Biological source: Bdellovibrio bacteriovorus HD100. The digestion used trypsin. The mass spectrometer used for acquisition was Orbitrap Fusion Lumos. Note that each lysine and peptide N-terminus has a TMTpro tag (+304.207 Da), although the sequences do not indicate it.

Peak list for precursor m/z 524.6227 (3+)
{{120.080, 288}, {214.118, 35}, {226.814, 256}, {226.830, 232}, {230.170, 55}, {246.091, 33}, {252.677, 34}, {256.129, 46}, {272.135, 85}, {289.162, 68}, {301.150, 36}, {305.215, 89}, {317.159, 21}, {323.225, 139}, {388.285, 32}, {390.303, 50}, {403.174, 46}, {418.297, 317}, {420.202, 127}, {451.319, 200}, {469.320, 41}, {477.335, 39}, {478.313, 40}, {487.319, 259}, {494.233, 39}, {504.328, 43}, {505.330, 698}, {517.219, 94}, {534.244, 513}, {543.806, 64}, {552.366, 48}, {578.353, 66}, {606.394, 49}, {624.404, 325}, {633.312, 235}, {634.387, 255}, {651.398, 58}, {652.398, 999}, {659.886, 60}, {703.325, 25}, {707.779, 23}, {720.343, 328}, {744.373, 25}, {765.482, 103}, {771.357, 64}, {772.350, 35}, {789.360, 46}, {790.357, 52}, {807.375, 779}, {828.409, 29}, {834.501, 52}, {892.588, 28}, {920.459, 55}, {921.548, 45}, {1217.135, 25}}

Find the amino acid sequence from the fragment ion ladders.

Precursor (3+) at m/z 524.6227: neutral mass 1570.846 Da.

Take water plus a proton (19.018) as the start and read the y series from the C-terminus:
y2 289.162: +270.144 = possibly N + R (order not shown)
y3 420.202: +131.040 = M
y4 534.244: +114.042 = N
y5 633.312: +99.068 = V
y6 720.343: +87.031 = S
y7 807.375: +87.032 = S
y8 920.459: +113.084 = L/I
From the final y ion to the full peptide (MH+): 651.39 = an unresolved gap

We read the b series from the N-terminus, starting from a proton (1.007):
b1 418.297: +417.290 = L/I with the terminal +304.21
b2 505.330: +87.033 = S
b3 652.398: +147.068 = F
b4 765.482: +113.084 = L/I

The steps fix LSFLSSVNM<270.144>, where a mass stands for residues that they leave open. L is written for L/I.

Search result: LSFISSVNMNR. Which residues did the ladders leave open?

NR accounts for the 270.144 gap (calc. 270.144).
Whole peptide: calculated 1570.846 Da, measured 1570.846.

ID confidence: firm, 99%
Labelled peaks: 289.16 (y2); 420.20 (y3); 534.24 (y4); 633.31 (y5); 317.16 (y5^2); 720.34 (y6); 807.38 (y7); 920.46 (y8); 418.30 (b1); 505.33 (b2); 652.40 (b3); 765.48 (b4); 272.14 (y2-NH3); 403.17 (y3-NH3); 517.22 (y4-NH3); 789.36 (y7-H2O); 790.36 (y7-NH3); 487.32 (b2-H2O); 634.39 (b3-H2O); 834.50 (b5-H2O); 390.30 (a1); 477.34 (a2); 624.40 (a3); 214.12 (int(VN)); 246.09 (int(NM)); 301.15 (int(SVN)); 120.08 (F immonium); 305.22 (whole tag)